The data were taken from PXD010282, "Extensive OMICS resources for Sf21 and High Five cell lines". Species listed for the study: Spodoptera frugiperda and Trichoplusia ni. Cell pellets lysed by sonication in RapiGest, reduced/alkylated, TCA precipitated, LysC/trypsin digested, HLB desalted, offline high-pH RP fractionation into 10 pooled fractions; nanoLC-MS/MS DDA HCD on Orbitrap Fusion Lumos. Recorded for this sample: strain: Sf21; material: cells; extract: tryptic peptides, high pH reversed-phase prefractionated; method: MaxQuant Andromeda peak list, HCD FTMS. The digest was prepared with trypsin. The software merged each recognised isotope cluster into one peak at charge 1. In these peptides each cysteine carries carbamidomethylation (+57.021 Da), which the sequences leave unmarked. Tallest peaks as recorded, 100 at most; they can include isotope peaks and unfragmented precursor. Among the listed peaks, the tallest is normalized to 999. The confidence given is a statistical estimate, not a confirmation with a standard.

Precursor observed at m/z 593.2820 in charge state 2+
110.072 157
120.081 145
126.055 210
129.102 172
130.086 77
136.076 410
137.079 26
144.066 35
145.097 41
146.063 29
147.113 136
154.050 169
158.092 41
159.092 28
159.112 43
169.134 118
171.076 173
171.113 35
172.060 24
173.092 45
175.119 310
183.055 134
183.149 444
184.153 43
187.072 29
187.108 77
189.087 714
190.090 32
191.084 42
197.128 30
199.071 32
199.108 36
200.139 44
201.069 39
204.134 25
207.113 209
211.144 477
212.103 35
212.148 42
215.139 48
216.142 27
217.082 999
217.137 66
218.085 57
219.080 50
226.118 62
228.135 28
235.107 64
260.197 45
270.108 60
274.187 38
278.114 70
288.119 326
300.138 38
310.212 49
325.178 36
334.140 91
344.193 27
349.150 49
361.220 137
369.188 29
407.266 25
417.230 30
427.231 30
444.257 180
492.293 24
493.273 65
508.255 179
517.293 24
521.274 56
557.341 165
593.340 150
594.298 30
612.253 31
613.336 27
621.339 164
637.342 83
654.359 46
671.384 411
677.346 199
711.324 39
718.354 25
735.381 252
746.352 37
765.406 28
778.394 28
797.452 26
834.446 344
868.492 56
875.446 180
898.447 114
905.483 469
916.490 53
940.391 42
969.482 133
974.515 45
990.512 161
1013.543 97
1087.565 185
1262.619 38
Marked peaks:
175.119 → y1
274.187 → y2
361.220 → y3
508.255 → y4
621.339 → y5
735.381 → y6
898.447 → y7
969.482 → y8
217.082 → b2
288.119 → b3
158.092 → y1-NH3
344.193 → y3-NH3
444.257 → y4-CH4SO
557.341 → y5-CH4SO
671.384 → y6-CH4SO
718.354 → y6-NH3
834.446 → y7-CH4SO
905.483 → y8-CH4SO
199.071 → b2-H2O
270.108 → b3-H2O
189.087 → a2
349.150 → int(AYN)
136.076 → imm. Y
137.079 → imm. Y isotope
190.090 → a2 isotope
218.085 → b2 isotope
Leading candidate: SEAYNIM[Oxidation]SVR
Estimated confidence: 99%
Monoisotopic mass: 1184.5496 Da
Precursor mass error: -0.1 ppm
Matched intensity: 49%
Stretches of unproven order: S1-E2